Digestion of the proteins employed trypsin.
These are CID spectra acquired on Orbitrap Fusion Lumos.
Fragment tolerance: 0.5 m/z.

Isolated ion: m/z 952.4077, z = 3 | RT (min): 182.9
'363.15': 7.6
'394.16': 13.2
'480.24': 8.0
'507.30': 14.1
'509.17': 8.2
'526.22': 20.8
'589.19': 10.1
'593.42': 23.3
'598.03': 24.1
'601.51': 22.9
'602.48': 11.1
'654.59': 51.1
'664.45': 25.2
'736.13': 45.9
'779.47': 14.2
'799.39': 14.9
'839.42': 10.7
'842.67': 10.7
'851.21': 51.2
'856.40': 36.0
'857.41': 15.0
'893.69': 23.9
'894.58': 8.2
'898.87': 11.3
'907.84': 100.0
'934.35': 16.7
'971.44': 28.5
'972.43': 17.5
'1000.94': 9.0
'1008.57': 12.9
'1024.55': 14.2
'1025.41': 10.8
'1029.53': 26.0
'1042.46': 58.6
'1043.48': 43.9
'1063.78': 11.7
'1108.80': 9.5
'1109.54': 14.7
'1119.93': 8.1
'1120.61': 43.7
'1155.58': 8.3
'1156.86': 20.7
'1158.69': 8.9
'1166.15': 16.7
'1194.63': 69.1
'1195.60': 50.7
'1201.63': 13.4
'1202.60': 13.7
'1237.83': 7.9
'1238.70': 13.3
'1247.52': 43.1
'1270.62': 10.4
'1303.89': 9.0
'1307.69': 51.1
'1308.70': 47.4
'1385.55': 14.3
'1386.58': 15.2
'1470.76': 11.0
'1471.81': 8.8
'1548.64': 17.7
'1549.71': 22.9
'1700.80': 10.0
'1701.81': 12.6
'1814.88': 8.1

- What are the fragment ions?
  y3 at 363.15 | b2 at 480.24 | y4-NH3 at 509.17 | y4 at 526.22 | b3 at 593.42 | b9++ at 598.03 | b10++ at 654.59 | b4 at 664.45 | b11++ at 736.13 | b5 at 779.47 | y6 at 799.39 | y7-NH3 at 839.42 | b13++ at 851.21 | y7 at 856.40 | y7 13C at 857.41 | b14++ at 907.84 | y8 at 971.44 | y8 13C at 972.43 | b16++ at 1000.94 | b7 at 1008.57 | y9 at 1042.46 | y9 13C at 1043.48 | y10 at 1155.58 | b9 at 1194.63 | b9 13C at 1195.60 | b20++ at 1247.52 | y11 at 1270.62 | b10 at 1307.69 | b10 13C at 1308.70 | y12 at 1385.55 | y12 13C at 1386.58 | b11 at 1470.76 | b11 13C at 1471.81 | y13 at 1548.64 | b13 at 1700.80 | b13 13C at 1701.81

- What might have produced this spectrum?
  (tmt)-SYLADNDGEIYDDIADGC(cam)IYDND
Estimated probability: 0.99